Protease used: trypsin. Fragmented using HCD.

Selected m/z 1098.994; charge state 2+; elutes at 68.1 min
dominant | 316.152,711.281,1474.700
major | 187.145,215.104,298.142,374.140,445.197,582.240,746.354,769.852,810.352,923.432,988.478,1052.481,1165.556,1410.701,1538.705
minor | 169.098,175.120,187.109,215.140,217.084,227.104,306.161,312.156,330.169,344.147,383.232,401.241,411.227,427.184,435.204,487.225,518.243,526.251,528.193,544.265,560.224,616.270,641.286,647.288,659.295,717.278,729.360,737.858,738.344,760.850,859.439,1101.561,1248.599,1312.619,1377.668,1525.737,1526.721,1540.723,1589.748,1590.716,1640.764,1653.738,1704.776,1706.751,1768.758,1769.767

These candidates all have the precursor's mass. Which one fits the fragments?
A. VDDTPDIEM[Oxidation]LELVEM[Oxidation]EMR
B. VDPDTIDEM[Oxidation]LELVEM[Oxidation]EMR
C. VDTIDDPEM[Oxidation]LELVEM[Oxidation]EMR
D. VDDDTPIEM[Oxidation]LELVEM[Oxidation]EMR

C
Matched b and y ions by option: 11 for A, 13 for B, 17 for C and 11 for D.

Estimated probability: 99%
Peak annotations: 175.120 -> y1; 187.109 -> a2; 187.145 -> TI-CO internal; 215.104 -> b2; 215.140 -> TI internal; 217.084 -> DT internal; 227.104 -> PE internal; 298.142 -> b3-H2O; 306.161 -> y2; 312.156 -> DTI-H2O internal; 316.152 -> b3; 330.169 -> DTI internal; 344.147 -> IDD internal; 374.140 -> PEM[Oxidation] internal; 411.227 -> b4-H2O; 435.204 -> y3; 445.197 -> DTID internal; 487.225 -> PEM[Oxidation]L internal; 518.243 -> y4-CH4SO; 526.251 -> b5-H2O; 544.265 -> b5; 582.240 -> y4; 616.270 -> PEM[Oxidation]LE internal; 641.286 -> b6-H2O; 647.288 -> y5-CH4SO; 659.295 -> b6; 711.281 -> y5; 737.858 -> y12-CH4SO^2+; 746.354 -> y6-CH4SO; 760.850 -> y12-H2O^2+; 769.852 -> y12^2+; 810.352 -> y6; 859.439 -> y7-CH4SO; 923.432 -> y7; 988.478 -> y8-CH4SO; 1052.481 -> y8; 1101.561 -> y9-CH4SO; 1165.556 -> y9; 1248.599 -> y10-CH4SO; 1474.700 -> y12-CH4SO; 1538.705 -> y12; 1653.738 -> y13; 1768.758 -> y14; 1769.767 -> y14 M+1